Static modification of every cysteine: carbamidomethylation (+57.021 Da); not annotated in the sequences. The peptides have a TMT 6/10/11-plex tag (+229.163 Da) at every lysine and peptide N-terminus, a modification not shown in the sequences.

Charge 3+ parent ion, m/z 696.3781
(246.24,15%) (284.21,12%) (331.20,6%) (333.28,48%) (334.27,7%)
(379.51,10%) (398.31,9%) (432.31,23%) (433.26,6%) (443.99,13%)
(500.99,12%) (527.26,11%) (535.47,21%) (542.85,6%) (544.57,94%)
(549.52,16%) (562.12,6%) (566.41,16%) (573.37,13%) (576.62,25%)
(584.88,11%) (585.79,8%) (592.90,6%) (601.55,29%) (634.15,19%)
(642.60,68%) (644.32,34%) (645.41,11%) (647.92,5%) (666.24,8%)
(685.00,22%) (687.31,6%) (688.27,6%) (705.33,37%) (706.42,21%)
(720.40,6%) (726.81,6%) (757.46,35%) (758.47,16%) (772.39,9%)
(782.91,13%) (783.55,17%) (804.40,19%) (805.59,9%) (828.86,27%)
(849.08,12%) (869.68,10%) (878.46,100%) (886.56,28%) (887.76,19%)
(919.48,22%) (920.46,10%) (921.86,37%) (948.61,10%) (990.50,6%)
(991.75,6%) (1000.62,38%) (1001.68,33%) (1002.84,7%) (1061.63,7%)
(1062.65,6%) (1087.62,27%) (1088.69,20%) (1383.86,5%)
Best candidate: MIVAIENPADVCIVSAR, firm
Molecular formula: C87[13C]4H156N23[15N]O27S2 | Monoisotopic mass: 2086.1118 Da | Precursor error: +0.3 ppm | Intensity explained: 76% | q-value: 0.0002 | Species: Paratrimastix pyriformis | Neutral mass: 2086.112 Da
Labelled peaks: y2 at 246.24, y4 at 432.31, y6 at 705.33, y7 at 804.40, y8 at 919.48, y9 at 990.50, y10 at 1087.62, y10(2+) at 544.57, y11(2+) at 601.55, b3 at 573.37, b4 at 644.32, b5 at 757.46, b5(2+) at 379.51, b6 at 886.56, b6(2+) at 443.99, b7 at 1000.62, b7(2+) at 500.99, b8(2+) at 549.52, b9(2+) at 584.88, b10(2+) at 642.60, b12(2+) at 772.39, b13(2+) at 828.86, b14(2+) at 878.46, b15(2+) at 921.86, y5-H2O at 527.26, y6-H2O at 687.31, y10-H2O(2+) at 535.47, y3 or a1 at 333.28, y4 M+1 at 433.26, b4 M+1 at 645.41, y6 M+1 at 706.42, b5 M+1 at 758.47, y7 M+1 at 805.59, b6 M+1 at 887.76, y8 M+1 at 920.46, y10 M+1 at 1088.69

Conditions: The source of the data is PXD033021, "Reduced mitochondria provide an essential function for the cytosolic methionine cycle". The sample was sourced from Paratrimastix pyriformis. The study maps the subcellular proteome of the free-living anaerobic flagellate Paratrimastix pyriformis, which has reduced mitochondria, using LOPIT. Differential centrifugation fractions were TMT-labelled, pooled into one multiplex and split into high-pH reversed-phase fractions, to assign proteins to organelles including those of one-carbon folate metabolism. The sample: material: cells; tmt channels: differential centrifugation subcellular fractions (LOPIT). The digesting enzyme was trypsin. Instrument: Orbitrap Fusion (fragmentation by CID). Fragment tolerance: 0.5 m/z.